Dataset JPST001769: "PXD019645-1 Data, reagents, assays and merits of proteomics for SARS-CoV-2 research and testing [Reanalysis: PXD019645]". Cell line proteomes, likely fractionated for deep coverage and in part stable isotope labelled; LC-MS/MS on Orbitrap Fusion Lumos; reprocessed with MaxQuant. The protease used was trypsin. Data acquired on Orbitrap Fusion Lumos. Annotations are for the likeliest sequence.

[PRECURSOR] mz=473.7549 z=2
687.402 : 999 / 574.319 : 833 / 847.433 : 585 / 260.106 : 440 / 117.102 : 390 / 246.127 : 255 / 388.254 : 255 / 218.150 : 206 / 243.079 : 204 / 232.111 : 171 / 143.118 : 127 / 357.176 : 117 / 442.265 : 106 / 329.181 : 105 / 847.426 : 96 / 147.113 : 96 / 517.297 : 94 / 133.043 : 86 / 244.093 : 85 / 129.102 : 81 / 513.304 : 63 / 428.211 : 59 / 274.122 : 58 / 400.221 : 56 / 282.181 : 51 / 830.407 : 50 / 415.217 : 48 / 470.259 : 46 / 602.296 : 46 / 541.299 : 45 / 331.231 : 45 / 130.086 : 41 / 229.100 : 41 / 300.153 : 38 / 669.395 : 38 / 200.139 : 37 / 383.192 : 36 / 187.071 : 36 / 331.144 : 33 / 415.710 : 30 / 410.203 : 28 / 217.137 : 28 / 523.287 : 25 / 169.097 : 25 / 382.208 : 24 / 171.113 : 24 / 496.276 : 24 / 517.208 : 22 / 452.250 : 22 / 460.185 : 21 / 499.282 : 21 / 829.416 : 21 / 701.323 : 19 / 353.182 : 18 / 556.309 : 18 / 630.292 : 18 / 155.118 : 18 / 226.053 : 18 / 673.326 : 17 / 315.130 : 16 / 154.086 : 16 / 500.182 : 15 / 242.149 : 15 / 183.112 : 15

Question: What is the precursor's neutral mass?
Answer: In daltons, 945.495, from (m/z − 1.00728) × 2.

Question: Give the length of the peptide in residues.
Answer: Number of residues: 9.

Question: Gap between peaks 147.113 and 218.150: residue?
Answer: The difference is 71.037, which corresponds to alanine (A), residue mass 71.037.

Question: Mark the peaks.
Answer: y1-H2O at 129.10, y1-NH3 at 130.09, imm(C(cam)) at 133.04, int LG-CO at 143.12, y1 at 147.11, int LG at 171.11, int GE at 187.07, y2-H2O at 200.14, y2 at 218.15, a2 at 232.11, int GLA at 242.15, int GEG at 244.09, int C[+57.0215]L-CO at 246.13, b2 at 260.11, int C[+57.0215]L at 274.12, int LGE at 300.15, int C[+57.0215]LG at 331.14, y3 at 331.23, int LGEG at 357.18, y4 at 388.25, y8-H2O++ at 415.22, y8-NH3++ at 415.71, int C[+57.0215]LGE at 460.19, y5-H2O at 499.28, y5 at 517.30, y6-H2O at 556.31, y6 at 574.32, y7-H2O at 669.40, y7 at 687.40, y8-H2O at 829.42, y8-NH3 at 830.41, y8 at 847.43

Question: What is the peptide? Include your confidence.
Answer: VC[+57.0215]LGEGLAK
P(correct): 99%

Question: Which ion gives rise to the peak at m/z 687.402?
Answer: The signal at m/z 687.402 corresponds to y7, namely the last 7 residues (LGEGLAK), charge 1+.

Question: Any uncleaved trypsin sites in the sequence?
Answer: Count: 0.